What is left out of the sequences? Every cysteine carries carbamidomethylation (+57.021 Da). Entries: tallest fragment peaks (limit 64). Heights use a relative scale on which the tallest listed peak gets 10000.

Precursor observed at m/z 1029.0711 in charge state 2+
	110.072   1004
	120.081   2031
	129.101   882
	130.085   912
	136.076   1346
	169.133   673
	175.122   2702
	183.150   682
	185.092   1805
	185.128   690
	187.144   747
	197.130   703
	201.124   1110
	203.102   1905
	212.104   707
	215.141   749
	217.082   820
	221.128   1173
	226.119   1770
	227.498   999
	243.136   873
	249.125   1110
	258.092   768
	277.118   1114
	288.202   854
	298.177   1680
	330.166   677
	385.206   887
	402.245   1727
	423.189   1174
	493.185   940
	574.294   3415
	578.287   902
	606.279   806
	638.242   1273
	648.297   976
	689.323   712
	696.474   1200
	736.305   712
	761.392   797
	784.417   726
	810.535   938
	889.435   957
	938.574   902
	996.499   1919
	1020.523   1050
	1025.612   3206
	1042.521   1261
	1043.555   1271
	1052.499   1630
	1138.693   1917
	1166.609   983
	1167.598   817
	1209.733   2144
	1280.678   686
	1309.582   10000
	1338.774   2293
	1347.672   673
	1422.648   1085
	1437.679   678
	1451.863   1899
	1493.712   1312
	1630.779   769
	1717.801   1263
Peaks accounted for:
175.12 y(1) +R
288.20 y(2) +I
696.47 y(6)
810.54 y(7) +N
938.57 y(8) +Q
1025.61 y(9) +S
1138.69 y(10) +I
1209.73 y(11) +A
1338.77 y(12) +E
1451.86 y(13) +L
277.12 b(2) +FE
493.19 b(4) +SE
606.28 b(5) +I
249.13 a(2)
330.17 internal SEI
120.08 immonium F
Best match: FESEILEAISQNPVVIIR
Reliability: 99%
Precursor mass error: +3.5 ppm; Explained intensity: 29%; Cleavages seen: 12 of 17; Precursor neutral mass: 2056.128 Da; Stretches of unproven order: F1-E2, S3-E4, P13-I16

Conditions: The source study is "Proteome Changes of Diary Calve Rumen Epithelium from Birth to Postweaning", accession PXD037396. The sample originates from Bos taurus. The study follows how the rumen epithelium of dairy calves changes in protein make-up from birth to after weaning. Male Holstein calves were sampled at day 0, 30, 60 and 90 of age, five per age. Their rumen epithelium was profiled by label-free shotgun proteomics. Experimental condition: strain: Holstein; material: rumen epithelium. The proteins had been digested by trypsin. Run on Q Exactive HF, fragmented with HCD.